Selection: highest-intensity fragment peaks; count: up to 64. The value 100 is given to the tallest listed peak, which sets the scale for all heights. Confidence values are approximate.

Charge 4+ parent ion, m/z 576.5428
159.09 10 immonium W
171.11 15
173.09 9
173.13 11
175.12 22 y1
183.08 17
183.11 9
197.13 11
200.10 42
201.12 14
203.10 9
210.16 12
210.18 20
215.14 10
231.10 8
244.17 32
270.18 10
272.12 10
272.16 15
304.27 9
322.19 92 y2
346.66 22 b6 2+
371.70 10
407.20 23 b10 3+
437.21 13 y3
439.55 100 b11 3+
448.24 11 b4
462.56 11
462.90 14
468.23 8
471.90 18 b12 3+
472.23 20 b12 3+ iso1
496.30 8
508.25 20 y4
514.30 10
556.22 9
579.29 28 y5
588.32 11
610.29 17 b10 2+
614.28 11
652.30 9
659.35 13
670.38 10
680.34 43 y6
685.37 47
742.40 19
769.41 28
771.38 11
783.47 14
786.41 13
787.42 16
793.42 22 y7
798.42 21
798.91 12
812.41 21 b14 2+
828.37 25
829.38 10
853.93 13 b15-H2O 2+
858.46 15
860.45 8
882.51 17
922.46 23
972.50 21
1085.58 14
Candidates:
1. RPGHEDANWRPPPLTAADFR | 99%
Modifications: none | Calculated monoisotopic mass: 2302.1355 Da | Precursor error: +2.8 ppm | Explained intensity: 41% | Bond coverage: 12 of 19 | Protein match: Leucine rich repeat protein (TGGT1_313370, S7W864) | Position in protein: 972-991 | Species: Toxoplasma gondii | Precursor neutral mass: 2302.142 Da | Order not fixed by the main ion series: R1-H4, E5-D6, A7-R10

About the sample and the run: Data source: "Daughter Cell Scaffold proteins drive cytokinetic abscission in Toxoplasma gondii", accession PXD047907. Species sampled: Toxoplasma gondii GT1. Experimental condition: material: tachyzoites. enzyme=trypsin. For these measurements the instrument was Q Exactive.